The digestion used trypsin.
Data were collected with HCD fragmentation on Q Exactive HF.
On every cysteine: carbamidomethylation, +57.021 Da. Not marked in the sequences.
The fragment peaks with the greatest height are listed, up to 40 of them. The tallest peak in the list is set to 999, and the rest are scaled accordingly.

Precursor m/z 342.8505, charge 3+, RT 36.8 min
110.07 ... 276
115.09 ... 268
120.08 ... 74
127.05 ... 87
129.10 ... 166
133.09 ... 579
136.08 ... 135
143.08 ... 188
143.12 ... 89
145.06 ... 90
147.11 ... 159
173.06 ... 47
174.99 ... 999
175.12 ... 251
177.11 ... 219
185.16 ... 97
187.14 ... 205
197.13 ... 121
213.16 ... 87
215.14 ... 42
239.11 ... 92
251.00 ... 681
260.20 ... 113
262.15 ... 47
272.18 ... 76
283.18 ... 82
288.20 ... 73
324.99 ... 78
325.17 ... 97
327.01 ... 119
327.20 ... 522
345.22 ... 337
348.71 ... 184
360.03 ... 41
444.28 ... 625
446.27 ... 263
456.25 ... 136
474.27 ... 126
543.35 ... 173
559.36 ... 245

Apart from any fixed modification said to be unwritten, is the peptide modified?
Modifications to report: none.

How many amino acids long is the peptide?
10 residues.

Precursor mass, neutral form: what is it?
With 1.00728 as the proton mass, (m/z − 1.00728) × 3 = 1025.530 Da.

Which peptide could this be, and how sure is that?
1. DGGTHLTGLR	0.99

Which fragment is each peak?
y1 175.12; y2 288.20; y3 345.22; y4 446.27; y5 559.36; y6^2 348.71; y9^2 456.25; b2 173.06; a2 145.06; imm H 110.07